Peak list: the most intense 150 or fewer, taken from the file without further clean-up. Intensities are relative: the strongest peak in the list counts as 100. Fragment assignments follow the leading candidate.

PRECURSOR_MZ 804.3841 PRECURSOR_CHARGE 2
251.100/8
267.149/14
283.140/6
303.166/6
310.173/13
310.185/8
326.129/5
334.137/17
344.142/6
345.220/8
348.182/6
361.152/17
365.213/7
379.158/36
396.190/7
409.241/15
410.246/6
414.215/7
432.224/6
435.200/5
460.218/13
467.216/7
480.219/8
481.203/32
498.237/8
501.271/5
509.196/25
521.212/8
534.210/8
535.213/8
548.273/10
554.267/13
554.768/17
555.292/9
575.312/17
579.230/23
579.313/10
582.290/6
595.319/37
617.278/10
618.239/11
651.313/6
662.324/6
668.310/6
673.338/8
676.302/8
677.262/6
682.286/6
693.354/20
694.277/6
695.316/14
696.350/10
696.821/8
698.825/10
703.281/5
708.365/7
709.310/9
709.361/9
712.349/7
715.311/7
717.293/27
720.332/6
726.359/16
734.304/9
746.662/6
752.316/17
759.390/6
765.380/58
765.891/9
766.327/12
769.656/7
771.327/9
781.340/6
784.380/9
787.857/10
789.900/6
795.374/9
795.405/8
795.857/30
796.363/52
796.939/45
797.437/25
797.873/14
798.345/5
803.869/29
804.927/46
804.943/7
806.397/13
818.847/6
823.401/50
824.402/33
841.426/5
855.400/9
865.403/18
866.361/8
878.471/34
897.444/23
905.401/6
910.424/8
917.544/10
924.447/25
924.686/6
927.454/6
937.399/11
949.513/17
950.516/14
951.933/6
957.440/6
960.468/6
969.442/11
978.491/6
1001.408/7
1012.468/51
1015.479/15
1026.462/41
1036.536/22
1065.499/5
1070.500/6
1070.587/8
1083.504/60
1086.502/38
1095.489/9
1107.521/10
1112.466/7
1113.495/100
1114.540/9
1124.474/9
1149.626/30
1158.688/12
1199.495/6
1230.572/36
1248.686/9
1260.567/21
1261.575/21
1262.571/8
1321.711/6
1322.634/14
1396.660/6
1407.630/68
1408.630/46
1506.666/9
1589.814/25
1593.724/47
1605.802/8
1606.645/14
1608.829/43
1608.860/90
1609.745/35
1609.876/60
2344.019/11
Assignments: 310.173 = y2 +YK, 409.241 = y3 +V, 595.319 = y4 +W, 726.359 = y5 +M, 855.400 = y6 +E, 969.442 = y7 +N, 1026.462 = y8 +G, 1113.495 = y9 +S, 1260.567 = y10 +F, 1407.630 = y11 +F, 582.290 = b5, 1095.489 = y9-H2O, 695.316 = y11-H2O 2+, 795.374 = parent-H2O 2+, 795.857 = parent-NH3 2+, 410.246 = y3 13C, 796.363 = parent-NH3 2+ 13C, 1261.575 = y10 13C, 1262.571 = y10 13C2, 1408.630 = y11 13C
Possible identities:
1) TVFFSGNEMWVYK, probability 99%
PTMs: none
Elemental formula: C77H106N16O20S
Calculated mass: 1606.7490 Da
Matched intensity: 21%
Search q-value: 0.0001
Protein: 72 kDa type IV collagenase (mmp2, A0A8D0AE46)
Observed mass: 1606.754 Da
Stretches of unproven order: T1-V2, Y12-K13
Looks chimeric with: QSYFADGFNVDFAK/2 at m/z 804.87, with 365.213 = y3, 379.158 = b3, 579.313 = y5, 693.354 = y6, 897.444 = y8, 1012.468 = y9, 1083.504 = y10, 1230.572 = y11

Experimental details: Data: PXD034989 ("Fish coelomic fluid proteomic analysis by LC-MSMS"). Digestion protease: trypsin. Spectra from timsTOF Pro.